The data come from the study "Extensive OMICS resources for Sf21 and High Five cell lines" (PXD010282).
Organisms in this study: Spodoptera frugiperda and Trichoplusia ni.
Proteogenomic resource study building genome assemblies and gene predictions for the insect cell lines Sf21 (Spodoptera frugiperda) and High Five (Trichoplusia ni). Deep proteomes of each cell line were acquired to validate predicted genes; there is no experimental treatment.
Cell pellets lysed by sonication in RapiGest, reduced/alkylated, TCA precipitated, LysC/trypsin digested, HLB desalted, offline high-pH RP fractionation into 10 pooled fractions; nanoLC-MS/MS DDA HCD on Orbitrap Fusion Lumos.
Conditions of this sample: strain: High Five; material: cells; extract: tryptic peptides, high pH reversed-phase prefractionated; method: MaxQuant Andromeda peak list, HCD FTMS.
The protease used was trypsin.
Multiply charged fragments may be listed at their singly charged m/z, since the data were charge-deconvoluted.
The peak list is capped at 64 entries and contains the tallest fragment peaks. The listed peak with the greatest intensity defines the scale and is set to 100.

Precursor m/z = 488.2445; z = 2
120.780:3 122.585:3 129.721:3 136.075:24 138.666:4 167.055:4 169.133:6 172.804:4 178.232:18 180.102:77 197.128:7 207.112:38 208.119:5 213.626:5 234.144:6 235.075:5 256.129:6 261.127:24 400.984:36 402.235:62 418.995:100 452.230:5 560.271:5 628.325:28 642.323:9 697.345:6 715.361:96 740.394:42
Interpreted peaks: 234.144 (y2), 402.235 (y4), 628.325 (y6), 715.361 (y7), 261.127 (b2), 697.345 (y7-H2O), 197.128 (b2-CH4SO), 256.129 (int(PAS))
Peptide call: LM(+15.99)SPEPASK [99%]
Modifications: oxidation on M2; Chemical formula: C41H70N10O15S; Calculated monoisotopic mass: 974.4743 Da; Cleavages seen: 4 of 8; From protein: Protein 4.1 homolog isoform X1 (LOC113494423, A0A7E5VJS5); Protein positions: 312-320